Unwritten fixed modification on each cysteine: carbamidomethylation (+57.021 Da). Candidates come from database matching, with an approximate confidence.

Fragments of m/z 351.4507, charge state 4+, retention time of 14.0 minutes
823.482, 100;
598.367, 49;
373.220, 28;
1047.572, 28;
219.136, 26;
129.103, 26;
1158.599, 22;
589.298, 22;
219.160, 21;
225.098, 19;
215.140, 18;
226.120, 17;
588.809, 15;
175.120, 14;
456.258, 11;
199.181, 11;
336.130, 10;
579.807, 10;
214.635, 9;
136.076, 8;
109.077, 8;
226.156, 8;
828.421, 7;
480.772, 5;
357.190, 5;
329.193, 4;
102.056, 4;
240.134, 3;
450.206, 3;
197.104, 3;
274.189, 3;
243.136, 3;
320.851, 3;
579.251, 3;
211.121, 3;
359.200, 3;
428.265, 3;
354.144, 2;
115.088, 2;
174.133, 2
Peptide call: LLESHPQPKPTR
Confidence in the match: very high, 99%
Could also be: none
PTMs: none; Elemental formula: C62H103N19O18; Precursor error: +0.6 ppm; Matched intensity: 68%; Backbone bonds with an ion: 7 of 11; Species: Acanthamoeba castellanii; Neutral mass: 1401.774 Da; Order taken from the database: P6-Q7, P8-K9, P10-T11
Marked peaks: {"immonium E": 102.056, "y1": 175.120, "internal SH-28": 197.104, "a2": 199.181, "internal LE-28": 215.140, "internal SH": 225.098, "internal PQ": 226.120, "internal PK": 226.156, "internal LE": 243.136, "y8^3+": 320.851, "internal ESH-18": 336.130, "internal ESH": 354.144, "y3": 373.220, "y8^2+": 480.772, "y10-18^2+": 579.807, "y10^2+": 588.809, "y5": 598.367, "y7": 823.482, "y9": 1047.572, "y10-18": 1158.599}

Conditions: The sample was prepared from Acanthamoeba castellanii str. Neff. Conditions of this sample: strain: Neff; material: purified mature cyst walls. Peptides were generated by digestion with trypsin.